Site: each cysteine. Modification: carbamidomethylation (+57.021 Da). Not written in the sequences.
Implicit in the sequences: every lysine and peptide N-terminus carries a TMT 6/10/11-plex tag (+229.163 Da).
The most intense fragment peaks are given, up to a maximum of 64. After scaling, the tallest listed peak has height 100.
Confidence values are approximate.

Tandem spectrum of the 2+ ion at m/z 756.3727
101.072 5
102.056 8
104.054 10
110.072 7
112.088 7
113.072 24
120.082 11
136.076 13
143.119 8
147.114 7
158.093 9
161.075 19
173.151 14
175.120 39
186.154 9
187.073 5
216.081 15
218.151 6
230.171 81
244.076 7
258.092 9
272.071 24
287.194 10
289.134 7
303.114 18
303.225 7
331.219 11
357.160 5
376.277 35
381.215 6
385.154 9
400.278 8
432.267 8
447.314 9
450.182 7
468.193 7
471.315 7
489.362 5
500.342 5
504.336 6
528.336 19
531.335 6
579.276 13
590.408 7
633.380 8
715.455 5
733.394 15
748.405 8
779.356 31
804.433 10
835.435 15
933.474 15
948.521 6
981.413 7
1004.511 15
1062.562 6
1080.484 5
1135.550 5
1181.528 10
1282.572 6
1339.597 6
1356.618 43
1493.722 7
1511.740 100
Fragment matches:
* 102.056 = E immonium
* 104.054 = M immonium
* 112.088 = R-NH3 immonium
* 158.093 = y1-NH3
* 175.120 = y1
* 230.171 = whole tag
* 289.134 = y2-NH3
* 303.225 = a1
* 331.219 = b1
* 432.267 = b2
* 531.335 = b3
* 579.276 = y5
* 733.394 = b5
* 779.356 = y7
* 804.433 = b6
* 933.474 = b7
* 981.413 = y9
* 1004.511 = b8
* 1080.484 = y10
* 1135.550 = b9
* 1181.528 = y11
* 1511.740 = parent
Call: TTVSDAEAMAMR (confidence 0.99)
Molecular formula: C58[13C]4H107N16[15N]O22S2 | Theoretical neutral mass: 1510.7323 Da | Observed mass: 1510.731 Da | Order taken from the database: S4-D5, A10-M11

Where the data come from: The sample comes from Cupriavidus necator H16. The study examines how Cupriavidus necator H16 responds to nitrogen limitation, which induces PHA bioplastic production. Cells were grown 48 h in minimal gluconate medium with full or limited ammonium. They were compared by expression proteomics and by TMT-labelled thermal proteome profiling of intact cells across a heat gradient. The sample: strain: H16; material: cells. For digestion, trypsin was used. Spectra were acquired on Q Exactive. Where isotope peaks gave a fragment's charge, it was converted to its singly charged m/z.